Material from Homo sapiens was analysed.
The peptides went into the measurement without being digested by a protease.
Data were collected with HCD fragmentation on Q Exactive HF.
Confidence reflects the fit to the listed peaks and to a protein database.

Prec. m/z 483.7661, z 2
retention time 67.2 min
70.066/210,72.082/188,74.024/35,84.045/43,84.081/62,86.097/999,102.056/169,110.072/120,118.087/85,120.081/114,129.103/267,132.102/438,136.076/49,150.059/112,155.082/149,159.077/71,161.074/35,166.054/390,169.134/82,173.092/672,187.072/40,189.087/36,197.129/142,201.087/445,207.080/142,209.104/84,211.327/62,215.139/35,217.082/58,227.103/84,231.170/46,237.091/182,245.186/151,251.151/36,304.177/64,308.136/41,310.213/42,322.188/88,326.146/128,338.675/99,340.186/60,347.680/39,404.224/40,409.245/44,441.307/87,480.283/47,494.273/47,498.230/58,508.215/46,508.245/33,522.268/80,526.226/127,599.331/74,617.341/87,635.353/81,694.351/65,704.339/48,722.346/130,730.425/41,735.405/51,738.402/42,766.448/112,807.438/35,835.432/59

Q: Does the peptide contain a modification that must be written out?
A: No, none.

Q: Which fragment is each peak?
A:
132.10 y1 +L
245.19 y2 +L
441.31 y4 +PV
766.45 y7 +TSH
201.09 b2 +AE
526.23 b5 +TSH
722.35 b7 +PV
835.43 b8 +L
508.22 b5-H2O
704.34 b7-H2O
173.09 a2
498.23 a5
694.35 a7
807.44 a8
169.13 PV-CO internal
189.09 TS internal
197.13 PV internal
308.14 TSH-H2O internal
310.21 PVL internal
326.15 TSH internal
70.07 immonium P
72.08 immonium V
84.05 immonium E-H2O
86.10 immonium L/I
102.06 immonium E
110.07 immonium H

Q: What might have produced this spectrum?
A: AETSHPVLL, high

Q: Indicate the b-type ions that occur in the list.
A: b2, b5, b7 and b8.